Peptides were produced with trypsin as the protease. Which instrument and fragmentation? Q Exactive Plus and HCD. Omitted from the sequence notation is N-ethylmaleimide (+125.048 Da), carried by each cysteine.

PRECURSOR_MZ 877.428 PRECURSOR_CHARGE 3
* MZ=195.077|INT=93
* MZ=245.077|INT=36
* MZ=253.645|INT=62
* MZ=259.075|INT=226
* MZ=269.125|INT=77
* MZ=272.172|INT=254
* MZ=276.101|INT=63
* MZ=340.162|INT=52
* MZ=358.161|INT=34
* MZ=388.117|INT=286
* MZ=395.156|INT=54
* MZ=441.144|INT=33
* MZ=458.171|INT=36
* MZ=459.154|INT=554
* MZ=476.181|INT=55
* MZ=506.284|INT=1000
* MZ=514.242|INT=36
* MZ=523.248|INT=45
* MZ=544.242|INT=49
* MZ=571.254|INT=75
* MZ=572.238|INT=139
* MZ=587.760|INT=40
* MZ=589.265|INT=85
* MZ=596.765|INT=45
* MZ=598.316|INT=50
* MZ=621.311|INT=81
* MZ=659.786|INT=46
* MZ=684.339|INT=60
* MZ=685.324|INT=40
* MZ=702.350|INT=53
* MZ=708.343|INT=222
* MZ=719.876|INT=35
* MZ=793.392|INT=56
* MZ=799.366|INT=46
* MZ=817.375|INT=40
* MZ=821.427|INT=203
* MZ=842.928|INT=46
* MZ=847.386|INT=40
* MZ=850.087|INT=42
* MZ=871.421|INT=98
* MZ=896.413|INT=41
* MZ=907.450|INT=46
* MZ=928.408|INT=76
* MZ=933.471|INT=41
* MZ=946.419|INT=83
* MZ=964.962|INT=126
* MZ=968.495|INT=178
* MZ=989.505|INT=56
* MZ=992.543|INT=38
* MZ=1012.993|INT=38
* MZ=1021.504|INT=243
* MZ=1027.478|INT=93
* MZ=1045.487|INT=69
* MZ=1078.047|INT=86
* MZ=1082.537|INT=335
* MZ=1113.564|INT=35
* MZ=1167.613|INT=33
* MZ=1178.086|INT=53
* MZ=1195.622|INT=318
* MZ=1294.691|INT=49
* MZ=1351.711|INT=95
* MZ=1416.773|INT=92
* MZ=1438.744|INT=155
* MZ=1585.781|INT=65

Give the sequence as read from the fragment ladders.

Neutral precursor mass: 2629.262 Da, from m/z 877.428 at charge 3+.

y series | from C-terminus | start H2O + H+ (19.018):
y2 272.172: +253.154 = perhaps P + R (order unknown)
y4 506.284: +234.112 = perhaps A + Y, or F + S, or H + P (order unknown)
y5 621.311: +115.027 = D
y6 708.343: +87.032 = S
y7 821.427: +113.084 = L/I
y8 968.495: +147.068 = F
y9 1082.537: +114.042 = N
y10 1195.622: +113.085 = L/I
y11 1294.691: +99.069 = V
y12 1351.711: +57.020 = G
y13 1438.744: +87.033 = S
y14 1585.781: +147.037 = M(+15.99)
Gap between the last y ion and the whole peptide (MH+): 1044.49 = residues not identified by this step

Reading from the N-terminal end, the b series starts at a proton (1.007):
b2 276.101: +275.094 = perhaps M(+15.99) + Q (order unknown)
b4 476.181: +200.080 = perhaps A + E (order unknown)
b5 589.265: +113.084 = L/I
b6 702.350: +113.085 = L/I
b7 817.375: +115.025 = D
b8 946.419: +129.044 = E
b9 1045.487: +99.068 = V

That gives [275.094][200.080]LLDEVM(+15.99)SGVLNFLSD[234.112][253.154]; these steps do not settle the rest. L = Leu or Ile.

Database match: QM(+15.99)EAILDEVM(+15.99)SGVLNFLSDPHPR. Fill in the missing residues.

275.094 = QM(+15.99) (calculated 275.094)
200.080 = EA (calculated 200.080)
234.112 = PH (calculated 234.112)
253.154 = PR (calculated 253.154)
The peptide's calculated mass is 2629.252 Da.

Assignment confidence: confident
Interpreted peaks:
| m/z | ion |
|---|---|
| 506.284 | y4 |
| 459.154 | b4-NH3 |
| 1082.537 | y9 |
| 1195.622 | y10 |
| 388.117 | b3-NH3 |
| 272.172 | y2 |
| 1021.504 | y18++ |
| 259.075 | b2-NH3 |
| 708.343 | y6 |
| 821.427 | y7 |
| 968.495 | y8 |
| 1438.744 | y13 |
| 572.238 | b5-NH3 |
| 964.962 | y17++ |
| 871.421 | precursor-H2O+++ |
| 1351.711 | y12 |
| 1027.478 | b9-H2O |
| 1078.047 | y19++ |
| 589.265 | b5 |
| 946.419 | b8 |
| 621.311 | y5 |
| 928.408 | b8-H2O |
| 571.254 | b5-H2O |
| 1045.487 | b9 |
| 1585.781 | y14 |
| 276.101 | b2 |
| 253.645 | y4++ |
| 684.339 | b6-H2O |
| 989.505 | y18-CH4SO++ |
| 793.392 | y14++ |
| 476.181 | b4 |
| 1178.086 | y21++ |
| 702.350 | b6 |
| 598.316 | y10++ |
| 1294.691 | y11 |
| 842.928 | y15++ |
| 907.450 | y16++ |
| 799.366 | b7-H2O |
| 685.324 | b6-NH3 |
| 817.375 | b7 |
| 1012.993 | y18-NH3++ |
| 245.077 | int. DE |
| 458.171 | b4-H2O |
| 719.876 | y13++ |
| 1113.564 | y20++ |
| 358.161 | int. LDE |